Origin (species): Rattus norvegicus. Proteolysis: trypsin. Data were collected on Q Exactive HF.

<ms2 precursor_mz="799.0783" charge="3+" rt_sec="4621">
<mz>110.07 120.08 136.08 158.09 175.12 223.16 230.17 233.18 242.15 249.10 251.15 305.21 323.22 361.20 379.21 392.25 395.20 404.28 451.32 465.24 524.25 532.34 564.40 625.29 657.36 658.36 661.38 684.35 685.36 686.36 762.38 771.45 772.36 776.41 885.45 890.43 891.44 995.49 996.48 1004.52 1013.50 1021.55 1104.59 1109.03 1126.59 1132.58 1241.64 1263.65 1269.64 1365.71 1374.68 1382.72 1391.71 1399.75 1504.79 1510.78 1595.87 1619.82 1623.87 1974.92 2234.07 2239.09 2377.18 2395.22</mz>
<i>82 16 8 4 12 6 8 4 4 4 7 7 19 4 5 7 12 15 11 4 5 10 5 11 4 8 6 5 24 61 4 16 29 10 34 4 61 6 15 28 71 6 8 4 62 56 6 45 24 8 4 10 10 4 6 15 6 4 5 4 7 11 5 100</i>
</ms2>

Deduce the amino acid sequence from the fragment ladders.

The precursor m/z of 799.0783 at charge 3+ translates to a neutral mass of 2394.213 Da.

Series: y; read from: C-terminus; start: water plus a proton (19.018):
y1 175.12: +156.10 = R
y3 395.20: +220.08 = possibly G + Y (order not shown)
y4 524.25: +129.05 = E
y5 625.29: +101.04 = T
y6 772.36: +147.07 = F
y7 885.45: +113.09 = L/I
y8 1013.50: +128.05 = Q
y9 1126.59: +113.09 = L/I
y10 1263.65: +137.06 = H
y11 1391.71: +128.06 = Q
y12 1504.79: +113.08 = L/I
y13 1619.82: +115.03 = D
Beyond the last y ion, up to the whole peptide (MH+): 775.40 = a gap, left open

b series, reading in from the N-terminus, initial value a proton (1.007):
b1 404.28: +403.27 = V with the terminal +304.21
b2 532.34: +128.06 = Q
b3 661.38: +129.04 = E
b4 776.41: +115.03 = D
b5 891.44: +115.03 = D
b6 1004.52: +113.08 = L/I
b7 1132.58: +128.06 = Q
b8 1269.64: +137.06 = H
b9 1382.72: +113.08 = L/I
b10 1510.78: +128.06 = Q
b11 1623.87: +113.09 = L/I

These singly charged ions give only part of the sequence: [TMTpro]-VQEDDLQHLQLFTE<220.08>R. Read L as L or I.

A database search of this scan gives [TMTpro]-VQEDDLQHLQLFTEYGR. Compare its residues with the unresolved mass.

YG weighs 220.085, for the gap of 220.08.
Peptide mass: 2394.214 Da (calculated).

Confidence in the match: secure, 99%
Fragment ions: 110.07 imm. H; 120.08 imm. F; 136.08 imm. Y; 158.09 y1-NH3; 175.12 y1; 223.16 internal-HL-CO; 242.15 internal-LQ; 251.15 internal-HL; 305.21 cleaved tag; 379.21 internal-LQH; 395.20 y3; 404.28 b1; 524.25 y4; 532.34 b2; 625.29 y5; 661.38 b3; 772.36 y6; 776.41 b4; 885.45 y7; 891.44 b5; 995.49 y8-H2O; 996.48 y16²⁺; 1004.52 b6; 1013.50 y8; 1104.59 a7; 1126.59 y9; 1132.58 b7; 1241.64 a8; 1263.65 y10; 1269.64 b8; 1374.68 y11-NH3; 1382.72 b9; 1391.71 y11; 1504.79 y12; 1510.78 b10; 1595.87 a11; 1619.82 y13; 1623.87 b11; 1974.92 y16-NH3; 2395.22 precursor